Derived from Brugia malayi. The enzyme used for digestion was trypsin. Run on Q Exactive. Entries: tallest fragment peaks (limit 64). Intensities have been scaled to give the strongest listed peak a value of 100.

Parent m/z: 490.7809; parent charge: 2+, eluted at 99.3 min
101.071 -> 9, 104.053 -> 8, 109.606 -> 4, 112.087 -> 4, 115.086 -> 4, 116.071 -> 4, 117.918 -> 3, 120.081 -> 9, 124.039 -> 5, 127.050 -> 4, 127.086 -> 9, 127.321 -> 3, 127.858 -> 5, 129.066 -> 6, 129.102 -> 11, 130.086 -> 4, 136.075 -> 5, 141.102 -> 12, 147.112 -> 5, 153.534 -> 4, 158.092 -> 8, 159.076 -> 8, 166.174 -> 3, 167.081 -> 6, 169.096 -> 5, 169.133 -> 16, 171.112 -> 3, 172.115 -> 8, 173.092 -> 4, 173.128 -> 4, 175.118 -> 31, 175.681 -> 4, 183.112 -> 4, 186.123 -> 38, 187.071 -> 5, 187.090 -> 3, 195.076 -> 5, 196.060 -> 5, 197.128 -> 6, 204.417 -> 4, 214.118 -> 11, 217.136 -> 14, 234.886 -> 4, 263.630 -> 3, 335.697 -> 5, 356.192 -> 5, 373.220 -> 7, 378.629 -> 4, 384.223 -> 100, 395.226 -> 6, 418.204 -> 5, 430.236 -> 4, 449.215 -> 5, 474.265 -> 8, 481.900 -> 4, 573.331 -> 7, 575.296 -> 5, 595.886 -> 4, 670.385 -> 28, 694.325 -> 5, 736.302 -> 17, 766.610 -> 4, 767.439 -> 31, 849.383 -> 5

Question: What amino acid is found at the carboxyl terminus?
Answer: Arginine, written R.

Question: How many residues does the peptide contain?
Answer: The peptide has 9 residues.

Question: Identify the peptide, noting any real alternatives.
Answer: NVPPVTPTR
Conf.: very high

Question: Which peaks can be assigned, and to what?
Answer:
ion	m/z
y7^2	384.223
a2	186.123
y1	175.118
y7	767.439
y6	670.385
int(VP-28)	169.133
b2	214.118
y4	474.265
y1-17	158.092
y3	373.220
y5	573.331
int(VP)	197.128
int(PPVT)	395.226
y6^2	335.697
y3-17	356.192
Imm-R-17	112.087

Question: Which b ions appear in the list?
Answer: b2.

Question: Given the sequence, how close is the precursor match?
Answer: The m/z calculates to 490.7798, so the error is +2.2 ppm.

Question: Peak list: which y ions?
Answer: y1, y3, y4, y5, y6 and y7.

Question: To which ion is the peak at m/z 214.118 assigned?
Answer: The annotation at m/z 214.118 is b2, which stands for the first 2 residues (NV), charge 1+.